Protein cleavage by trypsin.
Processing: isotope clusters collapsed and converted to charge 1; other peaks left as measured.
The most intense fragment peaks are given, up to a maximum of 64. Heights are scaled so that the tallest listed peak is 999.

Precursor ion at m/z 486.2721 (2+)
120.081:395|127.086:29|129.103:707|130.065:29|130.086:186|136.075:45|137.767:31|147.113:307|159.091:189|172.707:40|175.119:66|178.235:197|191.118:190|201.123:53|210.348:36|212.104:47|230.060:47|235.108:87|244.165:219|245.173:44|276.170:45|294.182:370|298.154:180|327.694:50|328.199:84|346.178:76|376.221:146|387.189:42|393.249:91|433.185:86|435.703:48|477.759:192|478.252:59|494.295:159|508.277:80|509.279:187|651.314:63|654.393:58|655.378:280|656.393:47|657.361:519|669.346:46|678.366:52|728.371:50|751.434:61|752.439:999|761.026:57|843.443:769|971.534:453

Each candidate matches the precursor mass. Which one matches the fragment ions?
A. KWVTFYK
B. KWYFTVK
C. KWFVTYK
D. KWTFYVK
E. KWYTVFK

It's E: KWYTVFK. Matched fragment ions of the b and y series: 3 for A, 5 for B, 3 for C, 3 for D and 8 for E.

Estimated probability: 99%
What each peak is: 120.08 = imm(F); 129.10 = y1-18; 130.09 = y1-17; 136.08 = imm(Y); 147.11 = y1; 159.09 = imm(W); 201.12 = int. TV; 276.17 = y2-18; 294.18 = y2; 298.15 = b2-17; 376.22 = y3-17; 393.25 = y3; 477.76 = prec-17^2+; 478.25 = b3; 494.30 = y4; 657.36 = y5; 678.37 = b5; 843.44 = y6; 971.53 = prec